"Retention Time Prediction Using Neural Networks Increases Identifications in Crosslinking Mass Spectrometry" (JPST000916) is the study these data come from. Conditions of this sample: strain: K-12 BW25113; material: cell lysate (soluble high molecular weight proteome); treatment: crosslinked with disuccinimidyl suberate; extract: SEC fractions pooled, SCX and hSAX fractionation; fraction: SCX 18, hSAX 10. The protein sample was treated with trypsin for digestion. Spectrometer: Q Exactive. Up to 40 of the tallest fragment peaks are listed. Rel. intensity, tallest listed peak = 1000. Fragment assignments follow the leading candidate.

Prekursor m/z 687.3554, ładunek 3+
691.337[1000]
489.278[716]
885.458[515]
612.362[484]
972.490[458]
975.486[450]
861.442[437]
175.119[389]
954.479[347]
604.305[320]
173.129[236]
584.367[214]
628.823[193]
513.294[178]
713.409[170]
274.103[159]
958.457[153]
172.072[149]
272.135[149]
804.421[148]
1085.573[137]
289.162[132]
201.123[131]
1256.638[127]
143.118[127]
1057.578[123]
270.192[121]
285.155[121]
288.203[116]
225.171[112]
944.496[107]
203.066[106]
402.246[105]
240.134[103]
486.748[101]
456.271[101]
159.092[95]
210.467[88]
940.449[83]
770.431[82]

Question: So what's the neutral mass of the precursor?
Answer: Multiplying (m/z − 1.00728) by 3 gives a neutral mass of 2059.044 Da.

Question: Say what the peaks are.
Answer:
* 175.119 = y1
* 289.162 = y2
* 402.246 = y3
* 489.278 = y4
* 604.305 = y5
* 691.337 = y6
* 804.421 = y7
* 861.442 = y8
* 975.486 = y9
* 270.192 = b2
* 456.271 = b3
* 513.294 = b4
* 612.362 = b5
* 713.409 = b6
* 770.431 = b7
* 885.458 = b8
* 972.490 = b9
* 486.748 = b9(2+)
* 1085.573 = b10
* 1256.638 = b12
* 628.823 = b12(2+)
* 272.135 = y2-NH3
* 958.457 = y9-NH3
* 954.479 = b9-H2O
* 584.367 = a5
* 944.496 = a9
* 1057.578 = a10
* 172.072 = internal NG
* 173.129 = internal VT-CO
* 201.123 = internal VT
* 203.066 = internal DS
* 274.103 = internal TGD
* 285.155 = internal LNG
* 159.092 = Imm-W

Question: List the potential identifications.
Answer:
1. RIWGVTGDSLNGLSDSLNR (0.99)

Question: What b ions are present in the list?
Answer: b2, b3, b4, b5, b6, b7, b8, b9, b10 and b12.

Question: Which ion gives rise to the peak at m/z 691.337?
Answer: The ion observed at m/z 691.337 is y6. It represents the last 6 residues (SDSLNR), charge 1+.

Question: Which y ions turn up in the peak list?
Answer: y1, y2, y3, y4, y5, y6, y7, y8 and y9.

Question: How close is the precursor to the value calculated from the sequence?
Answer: -0.1 ppm, based on a calculated m/z of 687.3555.